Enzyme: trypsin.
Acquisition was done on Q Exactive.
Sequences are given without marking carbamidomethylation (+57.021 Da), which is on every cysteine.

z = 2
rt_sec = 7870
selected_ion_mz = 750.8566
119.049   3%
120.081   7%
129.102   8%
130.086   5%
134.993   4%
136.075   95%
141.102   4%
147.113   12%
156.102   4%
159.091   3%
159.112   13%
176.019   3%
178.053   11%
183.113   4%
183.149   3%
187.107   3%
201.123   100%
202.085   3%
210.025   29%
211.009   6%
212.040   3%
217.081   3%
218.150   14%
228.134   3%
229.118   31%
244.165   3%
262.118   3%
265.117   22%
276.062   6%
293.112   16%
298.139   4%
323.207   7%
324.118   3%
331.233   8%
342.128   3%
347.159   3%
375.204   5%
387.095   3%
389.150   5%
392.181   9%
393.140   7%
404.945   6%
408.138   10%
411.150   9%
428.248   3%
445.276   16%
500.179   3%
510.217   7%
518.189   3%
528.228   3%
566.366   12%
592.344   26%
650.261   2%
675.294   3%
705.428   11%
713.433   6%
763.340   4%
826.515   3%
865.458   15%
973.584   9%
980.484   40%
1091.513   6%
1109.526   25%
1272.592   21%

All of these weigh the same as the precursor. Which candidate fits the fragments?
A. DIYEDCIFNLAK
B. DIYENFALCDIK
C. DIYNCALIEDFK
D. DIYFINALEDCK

(A)
Matched b and y ions: 12 for A, 6 for B, 5 for C and 5 for D.

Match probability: 0.99
Matched peaks:
y1: 147.113
y2: 218.150
y3: 331.233
y4: 445.276
y5: 592.344
y6: 705.428
y7: 865.458
y8: 980.484
y9: 1109.526
y10: 1272.592
b2: 229.118
b3: 392.181
y1-18: 129.102
y1-17: 130.086
y4-17: 428.248
y9-18: 1091.513
a2: 201.123
int(NL): 228.134
int(FN): 262.118
int(YE-28): 265.117
int(DC): 276.062
int(YE): 293.112
int(IFN): 375.204
int(DCI): 389.150
int(YED): 408.138
int(EDCI): 518.189
imm(F): 120.081
imm(Y): 136.075